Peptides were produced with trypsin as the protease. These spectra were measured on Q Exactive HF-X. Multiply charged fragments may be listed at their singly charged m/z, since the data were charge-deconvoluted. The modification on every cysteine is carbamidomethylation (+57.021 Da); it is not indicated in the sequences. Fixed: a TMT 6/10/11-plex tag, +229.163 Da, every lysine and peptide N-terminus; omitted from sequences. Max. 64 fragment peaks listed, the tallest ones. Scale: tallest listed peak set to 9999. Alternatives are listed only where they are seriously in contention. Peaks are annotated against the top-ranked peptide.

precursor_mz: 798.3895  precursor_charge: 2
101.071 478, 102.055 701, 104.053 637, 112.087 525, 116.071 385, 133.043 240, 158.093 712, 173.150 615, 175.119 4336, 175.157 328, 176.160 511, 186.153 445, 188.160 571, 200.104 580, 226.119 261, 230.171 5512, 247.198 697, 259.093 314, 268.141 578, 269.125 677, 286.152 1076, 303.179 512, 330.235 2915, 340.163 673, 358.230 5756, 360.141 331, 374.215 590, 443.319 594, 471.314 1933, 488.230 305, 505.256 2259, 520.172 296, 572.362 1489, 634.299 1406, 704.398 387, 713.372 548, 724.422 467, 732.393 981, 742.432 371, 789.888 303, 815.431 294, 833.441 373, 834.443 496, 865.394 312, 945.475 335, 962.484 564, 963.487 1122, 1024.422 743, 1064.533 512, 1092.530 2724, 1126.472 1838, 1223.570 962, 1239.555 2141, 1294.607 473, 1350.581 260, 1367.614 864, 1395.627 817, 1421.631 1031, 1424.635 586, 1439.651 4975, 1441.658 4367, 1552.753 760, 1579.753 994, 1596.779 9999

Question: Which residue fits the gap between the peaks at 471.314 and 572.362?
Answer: The gap is 101.048, which matches threonine (T), residue mass 101.048.

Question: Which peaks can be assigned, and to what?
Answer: y1 +R (175.119); y2 +Q (303.179); y3 +A (374.215); y4 +M (505.256); y5 +E (634.299); y8 +CTE (1024.422); b1 +Q (358.230); b2 +L (471.314); b3 +T (572.362); b4 +C (732.393); b5 +T (833.441); b6 +E (962.484); y1-NH3 (158.093); y2-NH3 (286.152); y4-NH3 (488.230); b5-H2O (815.431); a1 (330.235); a2 (443.319); a4 (704.398); int. TEE (360.141); int. CTEE (520.172); immonium Q (101.071); immonium E (102.055); immonium M (104.053); immonium R-NH3 (112.087); immonium C(cam) (133.043); intact tag (230.171)

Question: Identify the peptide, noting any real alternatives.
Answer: QLTCTEEMAQR - 0.99

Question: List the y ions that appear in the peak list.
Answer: y1, y2, y3, y4, y5 and y8.

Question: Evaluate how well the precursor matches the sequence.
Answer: The mass error is -0.1 ppm, as the calculated m/z is 798.3896.